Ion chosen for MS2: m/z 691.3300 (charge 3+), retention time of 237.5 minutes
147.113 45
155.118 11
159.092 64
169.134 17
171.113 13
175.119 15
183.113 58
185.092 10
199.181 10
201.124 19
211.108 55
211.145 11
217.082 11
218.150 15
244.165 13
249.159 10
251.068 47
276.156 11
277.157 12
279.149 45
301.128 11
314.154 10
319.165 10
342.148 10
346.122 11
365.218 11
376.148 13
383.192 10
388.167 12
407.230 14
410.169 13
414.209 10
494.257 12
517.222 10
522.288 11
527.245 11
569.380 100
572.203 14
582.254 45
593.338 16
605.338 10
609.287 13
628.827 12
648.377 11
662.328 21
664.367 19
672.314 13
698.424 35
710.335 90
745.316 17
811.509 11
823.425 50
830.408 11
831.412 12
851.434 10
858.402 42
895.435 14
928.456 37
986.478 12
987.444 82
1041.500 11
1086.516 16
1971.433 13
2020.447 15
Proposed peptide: SDELHYLEVYLTDEFAK
Chance of being right: 85%
Precursor mass error: -5.0 ppm
Intensity explained: 39%
Bonds covered: 12 of 16
Protein match: Vacuolar protein sorting-associated protein 35 (VPS35, Q96QK1)
Protein's organism: Homo sapiens
Measured neutral mass: 2070.968 Da
Residues the ladder does not order: S1-H5
Fragment matches: 147.113 -> y1; 183.113 -> y3^2; 201.124 -> y2-17; 218.150 -> y2; 346.122 -> int(TDE); 365.218 -> y3; 494.257 -> y4; 582.254 -> b5; 609.287 -> y5; 710.335 -> y6; 745.316 -> b6; 823.425 -> y7; 830.408 -> a7; 858.402 -> b7; 986.478 -> y8; 987.444 -> b8; 1086.516 -> b9

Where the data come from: The sample is from Homo sapiens. Experimental condition: material: colon mucosa biopsy (sigmoid); clinical group: ulcerative colitis (non-inflamed tissue); method: nanoLC C18, Q Exactive Plus, positive DDA, label-free. The data were collected using HCD fragmentation.